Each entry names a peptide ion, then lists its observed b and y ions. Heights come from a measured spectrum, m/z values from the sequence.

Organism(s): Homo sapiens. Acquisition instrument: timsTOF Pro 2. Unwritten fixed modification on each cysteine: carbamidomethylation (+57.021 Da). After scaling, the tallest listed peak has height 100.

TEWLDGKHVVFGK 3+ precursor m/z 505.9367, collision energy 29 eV
204.13 12 y_2
231.10 13 b_2
343.70 19 y_6²⁺
351.20 40 y_3
407.75 6 y_7²⁺
417.18 10 b_3
436.26 29 y_8²⁺
450.27 25 y_4
484.24 9 b_8²⁺
493.77 36 y_9²⁺
530.26 4 b_4
533.77 9 b_9²⁺
549.34 16 y_5
550.32 48 y_10²⁺
583.30 8 b_10²⁺
643.36 100 y_11²⁺
645.29 3 b_5
656.84 5 b_11²⁺
685.35 3 b_12²⁺
686.40 43 y_6
702.31 4 b_6
707.88 19 y_12²⁺
814.49 2 y_7
830.40 7 b_7
871.51 31 y_8
967.46 1 b_8
986.54 29 y_9
1066.53 4 b_9
1099.63 8 y_10

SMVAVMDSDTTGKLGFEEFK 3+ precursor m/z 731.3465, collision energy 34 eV
294.18 49 y_2
318.15 52 b_3
389.19 38 b_4
423.22 33 y_3
488.25 43 b_5
527.78 46 y_9²⁺
552.27 51 y_4
578.31 23 y_10²⁺
619.29 36 b_6
628.83 42 y_11²⁺
686.34 70 y_12²⁺
699.33 56 y_5
729.86 66 y_13²⁺
756.36 43 y_6
787.37 50 y_14²⁺
852.89 76 y_15²⁺
869.44 19 y_7
902.43 100 y_16²⁺
937.95 89 y_17²⁺
987.48 53 y_18²⁺
997.54 29 y_8
1054.56 9 y_9
1155.60 42 y_10
1256.65 44 y_11
1371.68 38 y_12
1458.71 26 y_13

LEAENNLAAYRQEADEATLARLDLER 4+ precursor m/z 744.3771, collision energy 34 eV
243.13 100 b_2
304.16 13 y_2
314.17 39 b_3
417.25 31 y_3
443.21 44 b_4
557.26 32 b_5
579.34 50 y_10²⁺
623.31 9 b_11²⁺
643.86 79 y_11²⁺
645.36 4 y_5
671.30 38 b_6
687.34 40 b_12²⁺
701.37 47 y_12²⁺
736.89 53 y_13²⁺
784.38 6 b_7
787.38 9 b_14²⁺
801.41 50 y_14²⁺
844.90 27 b_15²⁺
855.42 5 b_8
865.44 25 y_15²⁺
909.42 13 b_16²⁺
943.49 12 y_16²⁺
1025.02 12 y_17²⁺
1052.00 11 b_19²⁺
1087.52 4 b_20²⁺
1089.52 16 b_10
1279.63 12 b_23²⁺

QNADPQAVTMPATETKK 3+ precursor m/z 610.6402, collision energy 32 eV
243.11 14 b_2
275.21 8 y_2
314.15 2 b_3
376.26 14 y_3
387.72 26 y_7²⁺
429.17 13 b_4
453.24 16 y_8²⁺
503.77 15 y_9²⁺
505.30 12 y_4
526.23 16 b_5
606.35 3 y_5
654.28 16 b_6
677.38 34 y_6
701.37 34 y_13²⁺
725.32 23 b_7
758.89 16 y_14²⁺
774.44 100 y_7
794.41 16 y_15²⁺
824.39 16 b_8
842.40 2 b_16²⁺
905.48 16 y_8
925.44 6 b_9
1006.52 34 y_9
1105.59 16 y_10
1176.63 5 y_11
1401.74 7 y_13

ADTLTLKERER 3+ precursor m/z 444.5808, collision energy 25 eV
288.12 19 b_3
304.16 19 y_2
415.75 25 y_6²⁺
436.74 22 b_8²⁺
460.26 7 y_3
466.27 55 y_7²⁺
522.81 44 y_8²⁺
573.34 52 y_9²⁺
589.31 21 y_4
630.85 100 y_10²⁺
717.40 17 y_5
872.47 3 b_8
931.53 23 y_7
1028.57 6 b_9

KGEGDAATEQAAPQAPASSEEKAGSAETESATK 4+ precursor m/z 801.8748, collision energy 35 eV
430.19 35 b_9²⁺
487.21 30 b_5
494.22 100 b_10²⁺
529.74 88 b_11²⁺
558.25 89 b_6
565.26 52 b_12²⁺
629.29 25 b_7
636.32 29 y_6
677.82 32 b_14²⁺
713.33 60 b_15²⁺
719.34 46 y_14²⁺
730.34 28 b_8
806.37 21 y_16²⁺
859.38 38 b_9
890.42 67 y_18²⁺
925.93 26 y_19²⁺
980.45 13 y_10
987.44 17 b_10
989.96 43 y_20²⁺
1038.49 61 y_21²⁺
1058.47 54 b_11
1074.01 37 y_22²⁺
1109.53 34 y_23²⁺
1129.51 52 b_12
1179.59 28 y_12
1354.62 16 b_14
1425.66 14 b_15
1611.73 20 y_16